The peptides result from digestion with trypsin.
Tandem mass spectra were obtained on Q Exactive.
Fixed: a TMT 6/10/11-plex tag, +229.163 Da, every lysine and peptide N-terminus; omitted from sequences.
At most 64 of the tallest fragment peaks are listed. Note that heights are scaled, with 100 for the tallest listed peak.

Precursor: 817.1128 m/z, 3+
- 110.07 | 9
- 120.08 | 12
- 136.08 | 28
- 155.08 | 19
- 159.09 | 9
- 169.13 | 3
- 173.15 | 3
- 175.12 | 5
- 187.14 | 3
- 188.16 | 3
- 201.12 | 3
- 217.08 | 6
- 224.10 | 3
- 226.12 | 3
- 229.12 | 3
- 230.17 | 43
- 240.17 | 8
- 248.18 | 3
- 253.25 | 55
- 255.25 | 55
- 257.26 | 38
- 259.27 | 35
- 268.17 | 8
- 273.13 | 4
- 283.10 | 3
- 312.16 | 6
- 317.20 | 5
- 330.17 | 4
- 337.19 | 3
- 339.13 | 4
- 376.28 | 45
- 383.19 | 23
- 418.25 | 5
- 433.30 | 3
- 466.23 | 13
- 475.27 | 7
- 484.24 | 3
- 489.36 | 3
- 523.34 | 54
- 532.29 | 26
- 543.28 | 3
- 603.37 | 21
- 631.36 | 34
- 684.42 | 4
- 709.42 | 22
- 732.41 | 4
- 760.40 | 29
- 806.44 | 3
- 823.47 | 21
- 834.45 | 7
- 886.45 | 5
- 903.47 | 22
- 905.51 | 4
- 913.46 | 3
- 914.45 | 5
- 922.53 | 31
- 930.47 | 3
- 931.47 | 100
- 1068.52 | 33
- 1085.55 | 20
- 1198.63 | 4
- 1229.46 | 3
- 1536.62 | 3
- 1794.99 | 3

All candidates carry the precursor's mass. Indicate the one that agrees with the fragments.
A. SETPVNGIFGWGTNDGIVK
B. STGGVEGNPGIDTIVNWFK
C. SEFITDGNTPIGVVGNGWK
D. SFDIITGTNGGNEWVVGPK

The answer is B.

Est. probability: 99%
Interpreted peaks: b8 = 931.47; y2 = 523.34; y1 = 376.28; whole tag = 230.17; b5 = 631.36; b10-NH3 = 1068.52; y5 = 922.53; b6 = 760.40; b4 = 532.29; int(PGID) = 383.19; y3 = 709.42; a8 = 903.47; y4 = 823.47; a5 = 603.37; b10 = 1085.55; int(PG) = 155.08; immonium F = 120.08; immonium W = 159.09; int(PGI) = 268.17; b3 = 475.27; int(DT) = 217.08; int(IDT-H2O) = 312.16; b1 = 317.20; b8-NH3 = 914.45; b2 = 418.25; a6 = 732.41; y5-NH3 = 905.51; int(IDT) = 330.17; b11 = 1198.63; b8-H2O = 913.46; int(VE) = 229.12; int(PGIDT) = 484.24; y4-NH3 = 806.44; int(VE-CO) = 201.12